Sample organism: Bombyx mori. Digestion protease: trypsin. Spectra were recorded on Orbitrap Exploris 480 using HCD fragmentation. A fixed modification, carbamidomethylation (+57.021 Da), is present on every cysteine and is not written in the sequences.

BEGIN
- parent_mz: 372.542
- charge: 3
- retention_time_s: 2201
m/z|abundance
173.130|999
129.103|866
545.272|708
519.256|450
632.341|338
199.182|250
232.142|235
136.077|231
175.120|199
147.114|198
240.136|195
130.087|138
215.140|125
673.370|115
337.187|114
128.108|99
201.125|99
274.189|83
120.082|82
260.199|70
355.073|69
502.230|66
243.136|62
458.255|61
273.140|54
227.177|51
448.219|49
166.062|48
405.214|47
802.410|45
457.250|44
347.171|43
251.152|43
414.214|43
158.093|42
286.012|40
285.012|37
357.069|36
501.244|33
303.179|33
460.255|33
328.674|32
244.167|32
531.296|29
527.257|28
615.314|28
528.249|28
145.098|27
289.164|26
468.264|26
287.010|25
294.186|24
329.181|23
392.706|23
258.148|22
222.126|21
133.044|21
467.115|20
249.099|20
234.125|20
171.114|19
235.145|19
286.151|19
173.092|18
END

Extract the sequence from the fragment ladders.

The precursor m/z of 372.542 at charge 3+ translates to a neutral mass of 1114.604 Da.

y ladder (C-terminus first), start = water + proton (19.018):
y1 175.120: +156.102 = R
y2 232.142: +57.022 = G
y3 347.171: +115.029 = D
y4 448.219: +101.048 = T
y5 545.272: +97.053 = P
y6 673.370: +128.098 = K
y7 802.410: +129.040 = E
From the final y ion to the whole peptide (MH+): 313.20 = a gap, left open

Putting the steps together: [313.20 Da]EKPTDGR. This is not a full sequence.

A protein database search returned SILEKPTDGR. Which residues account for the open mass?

SIL accounts for the 313.20 gap (calc. 313.200).
Whole peptide: calculated 1114.598 Da, measured 1114.604.

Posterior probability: 0.99
Fragment assignments: {"y1": 175.120, "y2": 232.142, "y3": 347.171, "y4": 448.219, "y5": 545.272, "y5²⁺": 273.140, "y6": 673.370, "y6²⁺": 337.187, "y7": 802.410, "y8²⁺": 458.255, "b2": 201.125, "y1-NH3": 158.093, "y5-H2O": 527.257, "y5-NH3": 528.249, "y6-NH3²⁺": 328.674, "y7-H2O²⁺": 392.706, "a2": 173.130, "int IL-CO": 199.182, "int LE-CO": 215.140, "int IL": 227.177, "int EK-H2O": 240.136, "int LE": 243.136, "int EK": 258.148}